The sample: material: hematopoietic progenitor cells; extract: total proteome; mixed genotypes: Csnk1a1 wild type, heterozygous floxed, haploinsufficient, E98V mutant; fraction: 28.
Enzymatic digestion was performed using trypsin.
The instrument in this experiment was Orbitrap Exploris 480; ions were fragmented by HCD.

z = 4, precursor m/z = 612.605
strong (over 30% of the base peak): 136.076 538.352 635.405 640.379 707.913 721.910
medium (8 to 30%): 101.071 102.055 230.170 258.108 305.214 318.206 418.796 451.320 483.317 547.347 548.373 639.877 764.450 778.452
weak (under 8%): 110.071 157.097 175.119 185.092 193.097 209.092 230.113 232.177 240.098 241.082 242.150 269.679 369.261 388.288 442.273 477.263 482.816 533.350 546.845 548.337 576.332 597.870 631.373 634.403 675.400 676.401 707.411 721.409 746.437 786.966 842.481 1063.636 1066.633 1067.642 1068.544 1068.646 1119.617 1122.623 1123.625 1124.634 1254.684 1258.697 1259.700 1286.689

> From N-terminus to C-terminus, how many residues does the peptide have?
Residues: 13.

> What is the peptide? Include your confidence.
[+304.2071]-K[+304.2071]VEQEGYLQEPSK[+304.2071]
Reliability: 0.99
Other possibilities: -

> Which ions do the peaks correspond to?
b6++ 640.379; y3 635.405; b7++ 721.910; Imm-Y 136.076; y2 538.352; y3++ 318.206; y1 451.320; b4++ 547.347; b3++ 483.317; b2++ 418.796; b8++ 778.452; Imm-Q 101.071; Imm-E 102.055; y4 764.450; intact tag 305.214; int. EQ 258.108; b1++ 369.261; y4-H2O 746.437; int. LQ 242.150; int. EQ-H2O 240.098; b9++ 842.481; int. EQ-CO 230.113; b6-H2O++ 631.373; int. PS-CO 157.097; y2++ 269.679; int. PS 185.092

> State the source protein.
Transcriptional activator Myb (Myb, P06876), residues 192 to 204; number of other genes with the same peptide: 1.